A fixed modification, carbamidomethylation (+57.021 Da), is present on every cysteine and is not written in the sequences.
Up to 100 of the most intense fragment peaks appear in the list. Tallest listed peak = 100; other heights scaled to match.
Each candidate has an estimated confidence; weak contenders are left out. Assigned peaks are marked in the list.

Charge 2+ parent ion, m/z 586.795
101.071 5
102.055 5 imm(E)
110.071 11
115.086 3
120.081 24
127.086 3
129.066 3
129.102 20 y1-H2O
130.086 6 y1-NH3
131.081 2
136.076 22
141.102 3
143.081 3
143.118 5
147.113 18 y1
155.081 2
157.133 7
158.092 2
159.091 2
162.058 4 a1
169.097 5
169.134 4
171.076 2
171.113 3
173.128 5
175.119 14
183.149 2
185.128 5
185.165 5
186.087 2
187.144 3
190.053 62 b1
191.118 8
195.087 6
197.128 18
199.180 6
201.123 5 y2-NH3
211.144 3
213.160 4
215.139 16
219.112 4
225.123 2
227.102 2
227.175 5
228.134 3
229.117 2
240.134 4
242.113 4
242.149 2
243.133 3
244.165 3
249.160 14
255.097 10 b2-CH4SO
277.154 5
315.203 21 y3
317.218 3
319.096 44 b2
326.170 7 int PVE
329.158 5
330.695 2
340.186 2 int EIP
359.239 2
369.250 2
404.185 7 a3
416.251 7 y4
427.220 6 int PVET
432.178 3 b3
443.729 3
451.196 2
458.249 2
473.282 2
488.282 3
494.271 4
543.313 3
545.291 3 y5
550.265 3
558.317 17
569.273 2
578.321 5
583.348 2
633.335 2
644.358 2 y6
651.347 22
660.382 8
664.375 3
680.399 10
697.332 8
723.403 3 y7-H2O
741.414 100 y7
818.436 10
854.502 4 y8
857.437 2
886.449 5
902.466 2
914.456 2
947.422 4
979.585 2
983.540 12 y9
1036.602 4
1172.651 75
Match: (ac)-M(ox)EIPVETPAK, firm
Mods: acetylation on the N-terminus and oxidation on M1
Monoisotopic mass: 1171.5795 Da

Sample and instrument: Taxonomy: Nicotiana benthamiana. The digestion used trypsin. Processing: isotope clusters collapsed and converted to charge 1; other peaks left as measured.